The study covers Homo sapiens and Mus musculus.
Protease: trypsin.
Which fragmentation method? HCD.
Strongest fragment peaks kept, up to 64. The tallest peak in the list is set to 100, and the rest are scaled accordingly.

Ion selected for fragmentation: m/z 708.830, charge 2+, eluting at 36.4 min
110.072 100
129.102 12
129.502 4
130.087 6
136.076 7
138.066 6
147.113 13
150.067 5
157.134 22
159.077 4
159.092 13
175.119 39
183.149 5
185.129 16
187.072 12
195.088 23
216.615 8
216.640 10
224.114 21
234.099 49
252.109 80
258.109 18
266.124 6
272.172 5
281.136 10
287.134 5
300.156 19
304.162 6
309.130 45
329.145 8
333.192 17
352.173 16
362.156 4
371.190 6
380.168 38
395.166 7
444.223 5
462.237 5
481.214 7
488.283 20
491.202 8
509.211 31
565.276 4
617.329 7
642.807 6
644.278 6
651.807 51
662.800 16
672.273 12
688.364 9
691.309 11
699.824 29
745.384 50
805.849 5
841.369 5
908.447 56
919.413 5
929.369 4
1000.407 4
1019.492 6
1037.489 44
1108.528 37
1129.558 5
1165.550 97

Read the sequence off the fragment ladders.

The precursor sits at m/z 708.830 with charge 2+, so the neutral mass is 1415.645 Da.

y-ion series, C-terminus onward, starting at 19.018 (water plus a proton):
y1 175.119: +156.101 = R
y2 304.162: +129.043 = E
y4 488.283: +184.121 = a gap, perhaps A + L/I
y5 617.329: +129.046 = E
y6 688.364: +71.035 = A
y7 745.384: +57.020 = G
y8 908.447: +163.063 = Y
y9 1037.489: +129.042 = E
y10 1108.528: +71.039 = A
y11 1165.550: +57.022 = G
Remainder from the last y ion to MH+: 251.10 = a gap, perhaps H + N

b series, N-terminal residue first, counted from a proton (1.007):
b(n) 252.109: +251.102 = a gap, perhaps H + N
b(n) 309.130: +57.021 = G
b(n) 380.168: +71.038 = A
b(n) 509.211: +129.043 = E
b(n) 672.273: +163.062 = Y
b(n) 929.369: +257.096 = a gap, perhaps C(+57.02) + P, or E + Q
b(n) 1000.407: +71.038 = A
Mass difference, last b ion to MH+ minus H2O: 398.24 = a gap, not read here

The complement of y 304.162 lies 113.09 from b 1000.407: L/I

These singly charged ions give only part of the sequence: (251.102 Da)GAEYGAEALER. Any L could be I.

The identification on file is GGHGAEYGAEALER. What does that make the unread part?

251.102 Da is GGH, whose residues add up to 251.102.
The whole peptide comes to 1415.643 Da, against 1415.645 measured.

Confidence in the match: confident
Interpreted peaks: 110.072 = H immonium; 136.076 = Y immonium; 157.134 = int. AL-CO; 175.119 = y_1; 185.129 = int. AL; 195.088 = int. GH; 224.114 = a_3; 234.099 = b_3-H2O; 252.109 = b_3; 258.109 = int. GAE; 266.124 = int. HGA; 281.136 = a_4; 287.134 = y_2-NH3; 304.162 = y_2; 309.130 = b_4; 329.145 = int. GAEA; 352.173 = a_5; 362.156 = b_5-H2O; 380.168 = b_5; 395.166 = int. HGAE; 481.214 = a_6; 488.283 = y_4; 491.202 = b_6-H2O; 509.211 = b_6; 617.329 = y_5; 642.807 = y_12-H2O²⁺; 644.278 = a_7; 651.807 = y_12²⁺; 672.273 = b_7; 688.364 = y_6; 699.824 = precursor-H2O²⁺; 745.384 = y_7; 908.447 = y_8; 929.369 = b_10; 1000.407 = b_11; 1037.489 = y_9; 1108.528 = y_10; 1165.550 = y_11